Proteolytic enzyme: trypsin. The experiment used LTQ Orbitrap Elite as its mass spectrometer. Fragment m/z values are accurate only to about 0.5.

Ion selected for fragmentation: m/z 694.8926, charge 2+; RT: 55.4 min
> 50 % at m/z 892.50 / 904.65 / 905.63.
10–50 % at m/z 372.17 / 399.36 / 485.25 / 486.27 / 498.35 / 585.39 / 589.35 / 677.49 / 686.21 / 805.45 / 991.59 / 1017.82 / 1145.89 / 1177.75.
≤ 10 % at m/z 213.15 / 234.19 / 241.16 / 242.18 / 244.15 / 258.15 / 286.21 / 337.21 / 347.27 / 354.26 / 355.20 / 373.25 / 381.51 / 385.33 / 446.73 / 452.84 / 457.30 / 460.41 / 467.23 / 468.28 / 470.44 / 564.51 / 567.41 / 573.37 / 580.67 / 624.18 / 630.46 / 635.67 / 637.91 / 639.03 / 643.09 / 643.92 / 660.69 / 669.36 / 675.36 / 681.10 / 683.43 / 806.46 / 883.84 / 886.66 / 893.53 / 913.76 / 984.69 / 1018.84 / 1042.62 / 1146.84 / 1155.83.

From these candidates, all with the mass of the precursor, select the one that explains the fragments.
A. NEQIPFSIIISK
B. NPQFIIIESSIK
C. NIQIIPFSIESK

Option A: NEQIPFSIIISK.

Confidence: 99%
Annotated peaks:
ion	m/z
y2+	234.19
b2+	244.15
y3+	347.27
b3-H2O+	354.26
b3-NH3+	355.20
b3+	372.17
b3+ M+1	373.25
y8++	452.84
a4+	457.30
y4+	460.41
b4-H2O+	467.23
b4-NH3+	468.28
b4+	485.25
b4+ M+1	486.27
y11++	637.91
precursor-H2O++	686.21
y8-H2O+	886.66
y8+	904.65
y8+ M+1	905.63
y9+	1017.82
y9+ M+1	1018.84
b9+	1042.62
y10+	1145.89
y10+ M+1	1146.84
b10+	1155.83